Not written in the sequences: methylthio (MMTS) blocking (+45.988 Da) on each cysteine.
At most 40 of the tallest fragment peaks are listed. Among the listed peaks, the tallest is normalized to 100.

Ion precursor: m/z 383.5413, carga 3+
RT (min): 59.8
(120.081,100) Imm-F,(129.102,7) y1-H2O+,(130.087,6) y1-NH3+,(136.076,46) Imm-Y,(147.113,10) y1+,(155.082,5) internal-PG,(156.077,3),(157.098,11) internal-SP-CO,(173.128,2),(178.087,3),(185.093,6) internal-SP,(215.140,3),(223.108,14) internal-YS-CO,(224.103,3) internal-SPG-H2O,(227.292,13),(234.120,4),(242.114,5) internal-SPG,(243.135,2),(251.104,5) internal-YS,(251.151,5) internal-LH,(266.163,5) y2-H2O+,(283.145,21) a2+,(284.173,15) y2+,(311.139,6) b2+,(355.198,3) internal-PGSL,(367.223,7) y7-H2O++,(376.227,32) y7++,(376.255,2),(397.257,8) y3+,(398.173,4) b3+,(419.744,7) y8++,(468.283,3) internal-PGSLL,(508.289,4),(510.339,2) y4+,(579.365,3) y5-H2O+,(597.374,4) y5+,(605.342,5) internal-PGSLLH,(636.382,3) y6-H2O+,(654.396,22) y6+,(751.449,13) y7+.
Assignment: FYSPGSLLHK (confidence 99%)
PTMs: none
Formula: C55H81N13O14
Calculated mass: 1147.6026 Da
Mass error: -0.5 ppm
Intensity explained: 92%
Neutral mass: 1147.602 Da
Residues whose order the peaks leave open: F1-Y2

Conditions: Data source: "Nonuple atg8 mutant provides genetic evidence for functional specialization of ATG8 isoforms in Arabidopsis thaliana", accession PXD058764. The sample under study is from Arabidopsis thaliana. The sample: strain: Col-0; material: seedlings, 7-day-old; extract: streptavidin pull-down of biotinylated proteins, on-bead trypsin digest. Protease used: trypsin. The fragmentation method was HCD, and the measurements were made on Orbitrap Exploris 480.